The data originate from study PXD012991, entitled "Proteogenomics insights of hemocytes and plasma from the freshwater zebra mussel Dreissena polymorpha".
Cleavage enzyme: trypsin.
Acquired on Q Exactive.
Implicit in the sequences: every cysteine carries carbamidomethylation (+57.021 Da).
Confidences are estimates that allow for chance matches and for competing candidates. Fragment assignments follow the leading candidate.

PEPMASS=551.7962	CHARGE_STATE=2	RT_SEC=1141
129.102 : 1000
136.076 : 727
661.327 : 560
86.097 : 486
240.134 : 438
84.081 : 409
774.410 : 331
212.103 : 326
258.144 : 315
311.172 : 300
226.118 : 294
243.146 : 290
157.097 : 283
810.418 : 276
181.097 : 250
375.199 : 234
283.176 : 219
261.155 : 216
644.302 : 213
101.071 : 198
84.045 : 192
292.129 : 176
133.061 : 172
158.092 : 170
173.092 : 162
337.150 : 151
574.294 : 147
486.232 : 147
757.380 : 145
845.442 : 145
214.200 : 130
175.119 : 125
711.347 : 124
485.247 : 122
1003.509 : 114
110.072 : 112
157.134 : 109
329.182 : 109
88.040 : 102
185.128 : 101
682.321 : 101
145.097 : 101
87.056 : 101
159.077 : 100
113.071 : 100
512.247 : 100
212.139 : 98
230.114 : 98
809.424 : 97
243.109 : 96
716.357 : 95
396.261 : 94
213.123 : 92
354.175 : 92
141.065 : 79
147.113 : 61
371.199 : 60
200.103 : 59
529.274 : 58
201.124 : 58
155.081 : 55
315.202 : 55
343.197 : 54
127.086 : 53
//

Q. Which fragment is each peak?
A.
84.045	imm(Q-NH3)
84.081	imm(K-NH3)
86.097	imm(L/I)
87.056	imm(N)
101.071	imm(Q)
129.102	a2
133.061	y1
141.065	int GT-H2O
145.097	int TA-CO
155.081	int TA-H2O
157.097	b2
157.134	int AL-CO
159.077	int GT
173.092	int TA
185.128	int AL
200.103	int AQ
201.124	int LS
212.103	int GTA-H2O
230.114	int GTA
240.134	b3-H2O
243.109	int QN
243.146	y2-H2O
258.144	b3
261.155	y2
311.172	b4-H2O
329.182	b4
343.197	int GTAL
375.199	y3
485.247	y4-H2O
486.232	y4-NH3
574.294	y5
644.302	y6-NH3
661.327	y6
757.380	y7-NH3
774.410	y7
845.442	y8
1003.509	y10

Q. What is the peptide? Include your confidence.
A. VGTALSAQNKN (high)

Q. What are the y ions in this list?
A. y1, y2, y3, y5, y6, y7, y8 and y10.